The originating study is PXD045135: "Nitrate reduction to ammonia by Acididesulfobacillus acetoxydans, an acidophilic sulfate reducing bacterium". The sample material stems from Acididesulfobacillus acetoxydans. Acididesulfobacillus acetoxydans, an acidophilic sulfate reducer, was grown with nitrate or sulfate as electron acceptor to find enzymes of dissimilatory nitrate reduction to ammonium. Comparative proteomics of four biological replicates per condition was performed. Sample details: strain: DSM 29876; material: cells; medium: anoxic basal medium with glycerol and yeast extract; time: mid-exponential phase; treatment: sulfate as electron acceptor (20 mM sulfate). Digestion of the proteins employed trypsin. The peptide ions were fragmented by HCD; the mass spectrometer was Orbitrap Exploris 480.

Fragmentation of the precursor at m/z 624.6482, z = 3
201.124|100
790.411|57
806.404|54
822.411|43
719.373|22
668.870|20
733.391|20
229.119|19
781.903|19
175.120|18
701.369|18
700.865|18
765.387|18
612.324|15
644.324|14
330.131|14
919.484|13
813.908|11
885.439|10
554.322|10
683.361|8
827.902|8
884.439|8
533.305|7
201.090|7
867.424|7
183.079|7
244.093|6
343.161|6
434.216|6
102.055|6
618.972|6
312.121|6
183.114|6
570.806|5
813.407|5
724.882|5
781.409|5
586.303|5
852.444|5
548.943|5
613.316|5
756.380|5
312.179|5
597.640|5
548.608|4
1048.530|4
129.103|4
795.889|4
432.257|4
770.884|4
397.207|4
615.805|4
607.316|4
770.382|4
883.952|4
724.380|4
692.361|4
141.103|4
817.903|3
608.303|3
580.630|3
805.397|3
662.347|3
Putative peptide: DLNELM[Oxidation]RVW[Oxidation]ENKHR
How sure: 0.90
PTMs: oxidation on M6 and oxidation on W9
Monoisotopic mass: 1870.9108 Da
Intensity explained: 63%
Bonds covered: 11 of 13
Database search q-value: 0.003
Source protein: Adenylyl-sulfate reductase (DEACI_0465, A0A8S0XAH9)
Position in protein: 551-564
Species: Acididesulfobacillus acetoxydans
Precursor neutral mass: 1870.923 Da
Order not shown by the fragments: R7-V8, N11-K12
Assigned peaks:
175.120 y1
312.179 y2
554.322 y4
683.361 y5
885.439 y6
570.806 y8²⁺
644.324 y9²⁺
700.865 y10²⁺
765.387 y11²⁺
822.411 y12²⁺
548.608 y12³⁺
586.303 y13³⁺
229.119 b2
343.161 b3
867.424 y6-H2O
434.216 y6-H2O²⁺
612.324 y9-CH4SO²⁺
668.870 y10-CH4SO²⁺
692.361 y10-NH3²⁺
733.391 y11-CH4SO²⁺
756.380 y11-H2O²⁺
790.411 y12-CH4SO²⁺
813.407 y12-H2O²⁺
201.124 a2
618.972 parent-NH3³⁺
244.093 internal NE
102.055 imm E
548.943 y12³⁺ isotope
701.369 y10²⁺ isotope